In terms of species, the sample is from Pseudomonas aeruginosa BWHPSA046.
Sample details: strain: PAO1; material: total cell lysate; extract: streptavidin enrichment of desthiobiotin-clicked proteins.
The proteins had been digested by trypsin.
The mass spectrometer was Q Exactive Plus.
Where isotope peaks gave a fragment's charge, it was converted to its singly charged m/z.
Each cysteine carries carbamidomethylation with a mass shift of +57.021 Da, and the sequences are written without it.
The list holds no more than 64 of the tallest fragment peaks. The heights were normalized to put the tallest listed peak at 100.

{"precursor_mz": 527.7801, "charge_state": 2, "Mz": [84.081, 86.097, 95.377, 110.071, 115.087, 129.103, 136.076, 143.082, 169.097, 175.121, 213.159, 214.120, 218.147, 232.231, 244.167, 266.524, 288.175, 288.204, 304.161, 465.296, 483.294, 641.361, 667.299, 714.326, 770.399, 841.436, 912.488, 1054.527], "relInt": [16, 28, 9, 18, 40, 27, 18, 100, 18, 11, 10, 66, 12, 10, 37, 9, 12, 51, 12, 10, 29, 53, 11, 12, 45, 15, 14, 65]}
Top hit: AAAAESAPAAPK - 99%
PTMs: none
Chemical formula: C45H75N13O16
Monoisotopic mass: 1053.5455 Da
Bond coverage: 6 of 11
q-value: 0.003
From protein: Biotin carboxyl carrier protein of acetyl-CoA carboxylase (accB, P37799)
Location: 66-77
Organism: Pseudomonas aeruginosa
Precursor neutral mass: 1053.546 Da
Residues whose order the peaks leave open: S6-A7, P8-A10, P11-K12
Assignments:
y2 244.167
y5 483.294
y7 641.361
y8 770.399
y9 841.436
y10 912.488
b2 143.082
b3 214.120
y1-H2O 129.103
a2 115.087
internal-AP 169.097
imm K-NH3 84.081